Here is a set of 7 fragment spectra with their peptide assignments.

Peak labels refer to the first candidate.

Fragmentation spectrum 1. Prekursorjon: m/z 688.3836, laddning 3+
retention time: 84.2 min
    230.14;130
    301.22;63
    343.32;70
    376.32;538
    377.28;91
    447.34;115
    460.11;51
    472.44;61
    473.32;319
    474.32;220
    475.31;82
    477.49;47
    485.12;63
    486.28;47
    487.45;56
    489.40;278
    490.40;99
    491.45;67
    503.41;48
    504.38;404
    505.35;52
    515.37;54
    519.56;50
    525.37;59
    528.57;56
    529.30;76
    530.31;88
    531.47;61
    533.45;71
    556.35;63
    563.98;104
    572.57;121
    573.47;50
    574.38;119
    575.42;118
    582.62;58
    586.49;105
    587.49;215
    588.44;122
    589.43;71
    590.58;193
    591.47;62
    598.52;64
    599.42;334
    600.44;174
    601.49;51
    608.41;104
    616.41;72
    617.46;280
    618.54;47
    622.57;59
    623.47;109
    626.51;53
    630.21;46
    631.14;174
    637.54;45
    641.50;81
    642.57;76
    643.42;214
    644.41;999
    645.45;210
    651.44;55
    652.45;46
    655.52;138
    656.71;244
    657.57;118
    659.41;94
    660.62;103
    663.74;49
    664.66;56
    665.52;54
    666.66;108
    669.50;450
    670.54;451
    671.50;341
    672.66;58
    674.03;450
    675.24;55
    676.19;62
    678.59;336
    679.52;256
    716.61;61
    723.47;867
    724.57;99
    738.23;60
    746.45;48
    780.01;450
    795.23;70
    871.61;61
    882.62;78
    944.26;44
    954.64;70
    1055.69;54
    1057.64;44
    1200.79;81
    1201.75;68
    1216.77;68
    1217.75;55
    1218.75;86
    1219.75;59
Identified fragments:
376.32: y1 +K[TMT6plex]
504.38: y2 +Q
617.46: y3 +L
716.61: y4 +V
503.41: y7(2+) +SAM
489.40: b2 +[TMT6plex]-VC[Carbamidomethyl]
1057.64: b7
529.30: b7(2+)
608.41: b9(2+) +SA
674.03: b10(2+) +M
723.47: b11(2+) +V
780.01: b12(2+) +L
669.50: b4-18
563.98: b8-18(2+)
659.41: a4
599.42: y3-18 or b9-18(2+)
377.28: y1 13C
490.40: b2 13C
505.35: y2 13C
618.54: y3 13C
Sequence: [TMT6plex]-VC[Carbamidomethyl]TPQEISAMVLQK[TMT6plex] via the M+1 peak
Confidence: 90%
Next best: n/a
Matched intensity: 35% | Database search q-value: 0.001 | Neutral mass: 2062.129 Da (M+1 peak) | Residues the ladder does not order: V1-C2, T3-I7, S8-A9

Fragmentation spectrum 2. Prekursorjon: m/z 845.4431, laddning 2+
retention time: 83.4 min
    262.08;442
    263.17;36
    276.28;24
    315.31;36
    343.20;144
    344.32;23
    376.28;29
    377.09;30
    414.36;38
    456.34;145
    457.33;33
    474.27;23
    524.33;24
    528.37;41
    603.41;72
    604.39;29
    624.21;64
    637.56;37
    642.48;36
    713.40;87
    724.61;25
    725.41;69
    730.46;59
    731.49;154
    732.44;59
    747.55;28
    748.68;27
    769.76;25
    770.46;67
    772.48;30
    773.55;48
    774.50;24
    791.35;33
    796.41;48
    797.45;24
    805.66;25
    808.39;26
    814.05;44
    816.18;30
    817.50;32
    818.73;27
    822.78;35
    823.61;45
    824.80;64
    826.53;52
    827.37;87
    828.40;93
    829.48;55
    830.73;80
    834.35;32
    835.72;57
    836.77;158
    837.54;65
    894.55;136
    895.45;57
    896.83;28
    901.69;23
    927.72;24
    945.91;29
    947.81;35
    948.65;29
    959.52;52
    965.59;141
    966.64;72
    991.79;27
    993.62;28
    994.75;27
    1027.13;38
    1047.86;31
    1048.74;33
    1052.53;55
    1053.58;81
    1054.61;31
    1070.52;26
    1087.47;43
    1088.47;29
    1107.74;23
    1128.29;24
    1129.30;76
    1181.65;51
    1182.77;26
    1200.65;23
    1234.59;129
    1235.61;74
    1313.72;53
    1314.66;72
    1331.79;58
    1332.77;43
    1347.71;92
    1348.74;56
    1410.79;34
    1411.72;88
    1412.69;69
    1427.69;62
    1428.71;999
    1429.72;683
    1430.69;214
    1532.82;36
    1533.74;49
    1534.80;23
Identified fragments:
262.08: y2 +SR
725.41: y6
796.41: y7 +A
959.52: y8 +Y
1087.47: y9 +Q
1234.59: y10 +F
1347.71: y11 +I
343.20: b1 +[TMT6plex]-L
456.34: b2 +I
603.41: b3 +F
731.49: b4 +Q
894.55: b5 +Y
965.59: b6 +A
1052.53: b7 +S
1313.72: b9 +FN
1428.71: b10 +N[Deamidated]
1070.52: y9-17
713.40: b4-18
1181.65: b8-18
1410.79: b10-18
1411.72: b10-17
315.31: a1
836.77: p-18(2+)
457.33: b2 13C
604.39: b3 13C
732.44: b4 13C
797.45: y7 13C
895.45: b5 13C
966.64: b6 13C
1088.47: y9 13C
1235.61: y10 13C
1348.74: y11 13C
1412.69: b10-17 13C
1429.72: b10 13C
Sequence: [TMT6plex]-LIFQYASFNN[Deamidated]SR
Confidence: 99%
Next best: n/a
Error: -0.5 ppm | Matched intensity: 61% | Neutral mass: 1688.872 Da | Residues the ladder does not order: F8-N9, S11-R12

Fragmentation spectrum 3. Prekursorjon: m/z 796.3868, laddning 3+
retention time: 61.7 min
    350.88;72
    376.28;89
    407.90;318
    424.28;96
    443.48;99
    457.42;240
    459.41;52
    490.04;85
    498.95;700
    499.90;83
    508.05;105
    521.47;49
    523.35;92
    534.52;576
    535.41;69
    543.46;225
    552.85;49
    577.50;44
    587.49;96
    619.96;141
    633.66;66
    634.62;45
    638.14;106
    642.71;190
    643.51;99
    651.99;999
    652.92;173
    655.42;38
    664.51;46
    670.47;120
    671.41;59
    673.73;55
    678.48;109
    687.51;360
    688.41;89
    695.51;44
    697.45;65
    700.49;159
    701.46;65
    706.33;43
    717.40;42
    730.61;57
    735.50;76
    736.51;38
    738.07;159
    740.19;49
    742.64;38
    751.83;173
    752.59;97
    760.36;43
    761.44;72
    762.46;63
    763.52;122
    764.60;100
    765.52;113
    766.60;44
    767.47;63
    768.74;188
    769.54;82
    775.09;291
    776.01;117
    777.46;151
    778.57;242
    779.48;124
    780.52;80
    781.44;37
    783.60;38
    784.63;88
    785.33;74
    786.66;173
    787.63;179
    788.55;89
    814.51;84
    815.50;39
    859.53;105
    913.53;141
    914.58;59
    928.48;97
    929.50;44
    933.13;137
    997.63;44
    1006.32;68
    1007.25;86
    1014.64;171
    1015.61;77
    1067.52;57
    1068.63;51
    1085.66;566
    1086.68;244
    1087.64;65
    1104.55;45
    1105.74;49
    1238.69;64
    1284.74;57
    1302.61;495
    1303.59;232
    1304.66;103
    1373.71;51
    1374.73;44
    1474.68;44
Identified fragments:
376.28: y1 +K[TMT6plex]
523.35: y2 +M[Oxidation]
1104.55: y6
552.85: y6(2+)
1302.61: y8 +PT
651.99: y8(2+)
1373.71: y9 +A
687.51: y9(2+)
1474.68: y10 +T
738.07: y10(2+)
787.63: y11(2+) +V
424.28: b2 +[TMT6plex]-GH
587.49: b3 +Y
700.49: b4 +L
350.88: b4(2+)
814.51: b5 +N
407.90: b5(2+)
913.53: b6 +V
457.42: b6(2+)
1014.64: b7 +T
508.05: b7(2+)
1085.66: b8 +A
543.46: b8(2+)
933.13: b14(2+)
678.48: y9-18(2+)
498.95: b7-18(2+)
534.52: b8-18(2+)
642.71: b10(2+) or y8-18(2+)
701.46: b4 13C
914.58: b6 13C
1015.61: b7 13C
1086.68: b8 13C
1303.59: y8 13C
1374.73: y9 13C
Sequence: [TMT6plex]-GHYLNVTAPTC[Carbamidomethyl]EEM[Dioxidation]M[Oxidation]K[TMT6plex]
Confidence: 85%
Next best: n/a
Error: +0.5 ppm | Matched intensity: 57% | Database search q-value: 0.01 | Taxon: Synechococcus elongatus | Neutral mass: 2386.139 Da | Residues the ladder does not order: G1-H2, P9-T10, C11-M14

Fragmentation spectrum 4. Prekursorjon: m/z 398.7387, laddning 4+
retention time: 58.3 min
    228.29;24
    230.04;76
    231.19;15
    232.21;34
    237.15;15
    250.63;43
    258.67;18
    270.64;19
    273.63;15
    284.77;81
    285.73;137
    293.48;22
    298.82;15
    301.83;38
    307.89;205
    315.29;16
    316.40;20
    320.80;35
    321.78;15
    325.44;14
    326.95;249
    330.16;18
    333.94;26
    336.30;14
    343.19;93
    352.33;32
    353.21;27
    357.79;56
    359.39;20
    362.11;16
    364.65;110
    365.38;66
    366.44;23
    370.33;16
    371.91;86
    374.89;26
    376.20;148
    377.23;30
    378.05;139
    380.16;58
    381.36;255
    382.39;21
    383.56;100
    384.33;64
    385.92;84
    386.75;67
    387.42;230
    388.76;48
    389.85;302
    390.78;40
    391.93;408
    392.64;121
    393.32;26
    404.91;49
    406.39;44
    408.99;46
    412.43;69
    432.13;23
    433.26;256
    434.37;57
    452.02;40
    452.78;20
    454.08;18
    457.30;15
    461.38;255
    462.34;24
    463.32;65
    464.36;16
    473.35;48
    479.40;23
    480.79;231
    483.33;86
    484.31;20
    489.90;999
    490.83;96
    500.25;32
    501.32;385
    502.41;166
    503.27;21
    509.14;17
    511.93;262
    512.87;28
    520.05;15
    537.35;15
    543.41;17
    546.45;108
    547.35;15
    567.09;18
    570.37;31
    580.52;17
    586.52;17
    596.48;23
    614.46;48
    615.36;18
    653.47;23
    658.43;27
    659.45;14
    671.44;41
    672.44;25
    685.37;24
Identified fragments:
376.20: y1 +K[TMT6plex]
433.26: y2 +G
570.37: y3 +H
285.73: y3(2+)
685.37: y4 +D
392.64: y5(2+) +V
461.38: y6(2+) +H
489.90: y7(2+) +G
546.45: y8(2+) +I
364.65: y8(3+)
343.19: b1 +[TMT6plex]-I
501.32: b3 +GT
614.46: b4 +I
671.44: b5 +G
511.93: b8(2+) +HVD
387.42: b9(3+) +H
483.33: b3-18
307.89: y6(3+) or b4(2+)
377.23: y1 13C
434.37: y2 13C
484.31: b3-18 13C
502.41: b3 13C
615.36: b4 13C
Sequence: [TMT6plex]-IGTIGHVDHGK[TMT6plex]
Confidence: 99%
Next best: n/a
Error: +0.6 ppm | Matched intensity: 49% | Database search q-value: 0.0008 | Taxon: Synechococcus elongatus | Neutral mass: 1590.926 Da | Termini: one end was not made by the enzyme | Residues the ladder does not order: G2-T3

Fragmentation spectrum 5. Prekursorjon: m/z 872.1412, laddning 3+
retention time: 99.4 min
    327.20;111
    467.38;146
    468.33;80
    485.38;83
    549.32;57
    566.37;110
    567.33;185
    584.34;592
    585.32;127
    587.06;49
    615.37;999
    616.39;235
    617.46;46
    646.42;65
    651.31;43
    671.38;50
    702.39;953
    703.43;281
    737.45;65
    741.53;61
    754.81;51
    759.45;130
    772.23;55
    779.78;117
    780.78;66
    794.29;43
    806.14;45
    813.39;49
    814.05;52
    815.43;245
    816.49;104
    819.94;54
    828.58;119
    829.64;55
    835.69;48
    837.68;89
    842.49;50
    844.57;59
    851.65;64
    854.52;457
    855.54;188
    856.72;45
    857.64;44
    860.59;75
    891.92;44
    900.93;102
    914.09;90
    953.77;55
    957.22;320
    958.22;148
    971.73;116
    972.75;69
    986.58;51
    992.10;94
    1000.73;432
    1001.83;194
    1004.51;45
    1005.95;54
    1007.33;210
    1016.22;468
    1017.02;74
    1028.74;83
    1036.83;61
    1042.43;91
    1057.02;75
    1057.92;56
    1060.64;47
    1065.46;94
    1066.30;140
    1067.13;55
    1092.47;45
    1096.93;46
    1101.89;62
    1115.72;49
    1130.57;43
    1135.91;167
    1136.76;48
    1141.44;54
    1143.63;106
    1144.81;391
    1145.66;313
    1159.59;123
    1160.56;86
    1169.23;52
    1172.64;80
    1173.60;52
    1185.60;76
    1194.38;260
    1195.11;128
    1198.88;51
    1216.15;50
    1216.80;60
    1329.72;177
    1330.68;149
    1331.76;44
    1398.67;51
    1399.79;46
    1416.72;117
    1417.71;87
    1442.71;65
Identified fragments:
615.37: y5
702.39: y6 +S
815.43: y7 +L
1172.64: y12
1016.22: y20(2+)
1065.46: y21(2+) +V
1144.81: y23(2+) +SA
1194.38: y24(2+) +V
327.20: b3 +NLV
485.38: b5 +SA
584.34: b6 +V
1143.63: b11
1329.72: b13 +SV
1442.71: b14 +L
900.93: b19(2+)
957.22: b20(2+) +L
1000.73: b21(2+) +S
854.52: y8-18
566.37: b6-18
567.33: b6-17
585.32: b6 13C
616.39: y5 13C
703.43: y6 13C
816.49: y7 13C
855.54: y8-18 13C
1173.60: y12 13C
1330.68: b13 13C
Sequence: NLVSAVPSEVFSVLGSGVGLSPETLR
Confidence: 99%
Next best: n/a
Error: +0.1 ppm | Matched intensity: 57% | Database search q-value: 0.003 | Taxon: Synechococcus elongatus | Neutral mass: 2613.402 Da | Residues the ladder does not order: N1-L2, S4-A5, P7-F11, S12-V13, G15-G19, P22-R26

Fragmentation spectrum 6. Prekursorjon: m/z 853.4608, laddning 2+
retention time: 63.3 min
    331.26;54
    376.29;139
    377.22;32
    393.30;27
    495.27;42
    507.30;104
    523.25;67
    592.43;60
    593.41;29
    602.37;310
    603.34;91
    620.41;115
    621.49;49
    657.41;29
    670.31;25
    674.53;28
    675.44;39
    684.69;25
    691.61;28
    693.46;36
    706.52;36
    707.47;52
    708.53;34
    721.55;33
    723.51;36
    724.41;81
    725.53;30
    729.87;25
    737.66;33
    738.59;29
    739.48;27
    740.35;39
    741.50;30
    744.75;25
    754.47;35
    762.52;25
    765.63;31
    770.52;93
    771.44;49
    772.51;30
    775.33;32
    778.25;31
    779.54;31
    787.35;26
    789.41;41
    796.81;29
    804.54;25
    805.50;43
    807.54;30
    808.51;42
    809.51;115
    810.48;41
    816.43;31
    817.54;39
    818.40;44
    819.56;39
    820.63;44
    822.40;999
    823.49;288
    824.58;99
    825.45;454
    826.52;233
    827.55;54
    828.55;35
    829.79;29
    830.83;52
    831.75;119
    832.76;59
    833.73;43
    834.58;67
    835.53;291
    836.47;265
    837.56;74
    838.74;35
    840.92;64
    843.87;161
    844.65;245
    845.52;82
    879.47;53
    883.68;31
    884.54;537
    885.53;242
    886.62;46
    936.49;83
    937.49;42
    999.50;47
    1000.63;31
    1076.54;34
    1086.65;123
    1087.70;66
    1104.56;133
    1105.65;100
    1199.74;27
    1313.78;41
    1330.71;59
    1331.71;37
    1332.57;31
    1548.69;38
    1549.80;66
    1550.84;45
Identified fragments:
376.29: y1 +K[TMT6plex]
602.37: y3 +PE
770.52: y5 +PA
884.54: y7 +GG
999.50: y8 +N[Deamidated]
1086.65: y9 +S
1199.74: y10 +I
393.30: b1 +[TMT6plex]-Y
507.30: b2 +N
620.41: b3 +I
707.47: b4 +S
822.40: b5 +N[Deamidated]
879.47: b6 +G
936.49: b7 +G
1104.56: b9 +PA
1330.71: b11 +PE
809.51: y6-18
805.50: b5-17
592.43: a3
1076.54: a9
844.65: p-18(2+)
377.22: y1 13C
621.49: b3 13C
771.44: y5 13C
823.49: b5 13C
885.53: y7 13C
937.49: b7 13C
1000.63: y8 13C
1087.70: y9 13C
1105.65: b9 13C
1331.71: b11 13C
Sequence: [TMT6plex]-YNISN[Deamidated]GGPAPEK[TMT6plex]
Confidence: 99%
Next best: n/a
Error: -1.1 ppm | Matched intensity: 51% | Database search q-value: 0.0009 | Taxon: Synechococcus elongatus | Neutral mass: 1704.907 Da | Residues the ladder does not order: P8-A9, P10-E11

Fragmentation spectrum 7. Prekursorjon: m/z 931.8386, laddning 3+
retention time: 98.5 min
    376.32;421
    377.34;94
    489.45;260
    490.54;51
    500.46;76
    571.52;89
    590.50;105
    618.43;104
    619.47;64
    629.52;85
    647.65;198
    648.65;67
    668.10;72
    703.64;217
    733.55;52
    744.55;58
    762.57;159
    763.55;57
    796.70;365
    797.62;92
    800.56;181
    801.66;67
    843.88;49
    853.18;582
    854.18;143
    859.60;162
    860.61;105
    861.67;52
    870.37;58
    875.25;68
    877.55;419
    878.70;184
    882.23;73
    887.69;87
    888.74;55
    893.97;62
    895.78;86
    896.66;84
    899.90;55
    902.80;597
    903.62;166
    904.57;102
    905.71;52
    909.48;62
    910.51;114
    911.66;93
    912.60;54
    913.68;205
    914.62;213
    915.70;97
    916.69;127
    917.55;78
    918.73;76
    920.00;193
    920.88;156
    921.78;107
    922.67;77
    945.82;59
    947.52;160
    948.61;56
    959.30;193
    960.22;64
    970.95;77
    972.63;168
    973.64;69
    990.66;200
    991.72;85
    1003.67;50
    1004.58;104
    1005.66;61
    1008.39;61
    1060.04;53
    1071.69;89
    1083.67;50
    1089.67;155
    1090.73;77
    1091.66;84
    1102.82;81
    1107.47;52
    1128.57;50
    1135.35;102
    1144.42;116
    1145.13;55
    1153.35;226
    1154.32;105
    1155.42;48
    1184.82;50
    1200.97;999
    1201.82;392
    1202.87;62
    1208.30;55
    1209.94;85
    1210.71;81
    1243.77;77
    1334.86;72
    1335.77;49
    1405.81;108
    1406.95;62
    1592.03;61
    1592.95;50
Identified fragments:
376.32: y1 +K[TMT6plex]
489.45: y2 +L
590.50: y3 +T
647.65: y4 +G
762.57: y5 +N[Deamidated]
877.55: y6 +D
990.66: y7 +L
1089.67: y8 +V
895.78: y14(2+)
500.46: b3 +[TMT6plex]-QAA
571.52: b4 +A
800.56: b6 +TQ
947.52: b7 +F
1004.58: b8 +G
1091.66: b9 +S
1334.86: b11 +GW
668.10: b11(2+)
1405.81: b12 +A
703.64: b12(2+)
796.70: b13(2+) +W
853.18: b14(2+) +L
902.80: b15(2+) +V
959.30: b16(2+) +L
1102.82: b19(2+) +DN[Deamidated]G
1153.35: b20(2+) +T
629.52: y4-18
744.55: y5-18
859.60: y6-18
972.63: y7-18
1071.69: y8-18
1184.82: y9-18
1200.97: b21-18(2+)
1209.94: b21(2+) or y21-18(2+)
377.34: y1 13C
490.54: y2 13C
648.65: y4 13C
763.55: y5 13C
801.66: b6 13C
860.61: y6-18 13C
878.70: y6 13C
948.61: b7 13C
991.72: y7 13C
1005.66: b8 13C
1090.73: y8 13C
1335.77: b11 13C
1406.95: b12 13C
Sequence: [TMT6plex]-QAAATQFGSGWAWLVLDN[Deamidated]GTLK[TMT6plex]
Confidence: 98%
Next best: n/a
Error: +1.3 ppm | Matched intensity: 62% | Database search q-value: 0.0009 | Neutral mass: 2792.494 Da | Residues the ladder does not order: Q1-A3, T5-Q6, G10-W11

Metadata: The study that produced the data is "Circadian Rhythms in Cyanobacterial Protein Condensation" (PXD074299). The analysed material came from Synechococcus elongatus PCC 7942 = FACHB-805. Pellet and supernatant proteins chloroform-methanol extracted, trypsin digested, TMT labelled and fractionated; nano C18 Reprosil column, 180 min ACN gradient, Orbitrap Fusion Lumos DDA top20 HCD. The proteins had been digested by trypsin. Instrument = Orbitrap Fusion Lumos; fragmentation = CID. Fragment m/z values are accurate only to about 0.5.